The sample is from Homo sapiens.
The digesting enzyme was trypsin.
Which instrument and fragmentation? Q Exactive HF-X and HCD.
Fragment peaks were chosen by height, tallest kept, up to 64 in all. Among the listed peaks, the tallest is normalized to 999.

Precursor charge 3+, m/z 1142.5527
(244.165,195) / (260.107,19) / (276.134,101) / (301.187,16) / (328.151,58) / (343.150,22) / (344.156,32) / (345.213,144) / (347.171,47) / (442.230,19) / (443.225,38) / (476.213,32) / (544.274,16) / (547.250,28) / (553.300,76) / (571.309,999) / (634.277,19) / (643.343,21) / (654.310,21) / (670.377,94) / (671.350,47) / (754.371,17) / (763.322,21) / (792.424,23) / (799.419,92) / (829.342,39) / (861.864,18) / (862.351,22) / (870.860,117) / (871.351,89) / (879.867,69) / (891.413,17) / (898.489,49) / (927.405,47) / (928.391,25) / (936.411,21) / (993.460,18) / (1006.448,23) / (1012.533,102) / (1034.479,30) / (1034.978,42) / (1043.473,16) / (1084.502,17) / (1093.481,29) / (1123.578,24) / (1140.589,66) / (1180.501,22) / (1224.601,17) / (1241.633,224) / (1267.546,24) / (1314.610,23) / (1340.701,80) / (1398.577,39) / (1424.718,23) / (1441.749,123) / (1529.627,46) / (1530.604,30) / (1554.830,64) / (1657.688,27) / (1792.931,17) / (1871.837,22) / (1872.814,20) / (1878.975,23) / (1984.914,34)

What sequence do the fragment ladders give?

The neutral mass calculated from the precursor m/z 1142.5527 and charge 3+ is 3424.636 Da.

y fragments, read from the C-terminus, starting with one water and one proton (19.018):
y2 244.165: +225.147 = possibly K + P
y3 345.213: +101.048 = T
y5 571.309: +226.096 = possibly E + P
y6 670.377: +99.068 = V
y7 799.419: +129.042 = E
y8 898.489: +99.070 = V
y9 1012.533: +114.044 = N
y10 1140.589: +128.056 = Q
y11 1241.633: +101.044 = T
y12 1340.701: +99.068 = V
y13 1441.749: +101.048 = T
y14 1554.830: +113.081 = L/I
Last y ion to whole peptide (MH+): 1870.81 = a gap, not read here

b ladder from the N-terminus, baseline proton = 1.007:
b2 276.134: +275.127 = possibly F + Q, or K + M(+15.99)
b3 347.171: +71.037 = A
b4 476.213: +129.042 = E
b5 547.250: +71.037 = A
b6 634.277: +87.027 = S
b7 763.322: +129.045 = E
b8 891.413: +128.091 = K
b9 1006.448: +115.035 = D
b10 1093.481: +87.033 = S
b11 1180.501: +87.020 = S
b12 1267.546: +87.045 = S
b13 1398.577: +131.031 = M
b14 1529.627: +131.050 = M
b15 1657.688: +128.061 = Q
b17 1871.837: +214.149 = possibly L/I + T
b18 1984.914: +113.077 = L/I

Together the steps give [275.127]AEASEKDSSSMMQ[214.149]LTVTQNVEV[226.096]T[225.147], with each open stretch written as its mass. L = Leu or Ile.

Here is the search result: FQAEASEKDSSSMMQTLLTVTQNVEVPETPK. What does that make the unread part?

FQ weighs 275.127, for the gap of 275.127.
TL weighs 214.132, for the gap of 214.149.
PE weighs 226.095, for the gap of 226.096.
PK weighs 225.148, for the gap of 225.147.
The whole peptide comes to 3424.638 Da, against 3424.636 measured.

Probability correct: 0.99
What each peak is:
* 244.165 = y2
* 260.107 = int. MQ
* 276.134 = b2
* 328.151 = int. PET
* 344.156 = int. TQN
* 345.213 = y3
* 347.171 = b3
* 442.230 = int. NVEV
* 443.225 = int. VTQN
* 476.213 = b4
* 547.250 = b5
* 553.300 = y5-H2O
* 571.309 = y5
* 634.277 = b6
* 670.377 = y6
* 763.322 = b7
* 799.419 = y7
* 829.342 = b15++
* 870.860 = b16-H2O++
* 871.351 = b16-NH3++
* 879.867 = b16++
* 891.413 = b8
* 898.489 = y8
* 927.405 = b17-H2O++
* 936.411 = b17++
* 1006.448 = b9
* 1012.533 = y9
* 1034.479 = b19-H2O++
* 1034.978 = b19-H2O++ M+1
* 1043.473 = b19++
* 1084.502 = b20-NH3++
* 1093.481 = b10
* 1123.578 = y20++
* 1140.589 = y10
* 1180.501 = b11
* 1224.601 = y11-NH3
* 1241.633 = y11
* 1267.546 = b12
* 1340.701 = y12
* 1398.577 = b13
* 1424.718 = y13-NH3
* 1441.749 = y13
* 1529.627 = b14
* 1554.830 = y14
* 1657.688 = b15
* 1871.837 = b17
* 1984.914 = b18